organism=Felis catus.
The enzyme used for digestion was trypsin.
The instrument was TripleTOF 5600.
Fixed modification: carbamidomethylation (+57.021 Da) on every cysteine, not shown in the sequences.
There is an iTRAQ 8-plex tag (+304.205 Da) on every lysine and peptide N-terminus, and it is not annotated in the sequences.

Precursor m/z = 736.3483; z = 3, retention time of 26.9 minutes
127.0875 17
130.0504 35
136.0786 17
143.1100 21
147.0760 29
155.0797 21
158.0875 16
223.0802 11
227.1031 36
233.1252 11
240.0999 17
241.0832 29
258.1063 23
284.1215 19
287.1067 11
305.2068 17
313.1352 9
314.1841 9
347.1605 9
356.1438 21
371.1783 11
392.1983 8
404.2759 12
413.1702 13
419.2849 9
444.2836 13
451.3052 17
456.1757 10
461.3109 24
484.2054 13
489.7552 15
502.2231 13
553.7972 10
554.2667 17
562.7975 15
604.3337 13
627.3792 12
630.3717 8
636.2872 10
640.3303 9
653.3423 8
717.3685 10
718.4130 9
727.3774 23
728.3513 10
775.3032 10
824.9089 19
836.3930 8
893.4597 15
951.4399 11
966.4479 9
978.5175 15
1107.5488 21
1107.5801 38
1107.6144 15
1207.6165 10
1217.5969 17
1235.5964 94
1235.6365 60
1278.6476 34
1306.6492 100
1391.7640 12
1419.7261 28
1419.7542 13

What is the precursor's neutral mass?
Computed: 2206.023 Da. Method: (m/z − 1.00728) × 3.

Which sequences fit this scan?
RPCPYEQALGGDGPEEQ
Match confidence: near certain
Runners-up: nothing close

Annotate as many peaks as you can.
130.05: y1-NH3
136.08: imm Y
147.08: y1
258.11: y2-H2O
284.12: int GPE
356.14: int PEE
461.31: b1
484.21: y4-H2O
489.76: b5++
502.22: y4
775.30: int PCPYEQ
824.91: b12++
966.45: b15++
978.52: b5
1107.55: b6
1207.62: a7
1217.60: b7-H2O
1235.60: b7
1278.65: a8
1306.65: b8
1419.73: b9

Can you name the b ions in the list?
b1, b5, b6, b7, b8, b9, b12 and b15.

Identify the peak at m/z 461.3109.
The peak at m/z 461.3109 is the ion b1, which here means the first residue (R), charge 1+.

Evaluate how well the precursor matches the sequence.
From the calculated m/z, 736.3495, an error of -1.7 ppm follows.

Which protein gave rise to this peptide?
Unc-93 homolog B1, TLR signaling regulator (UNC93B1, A0ABI7YTN9), residues 591 to 607.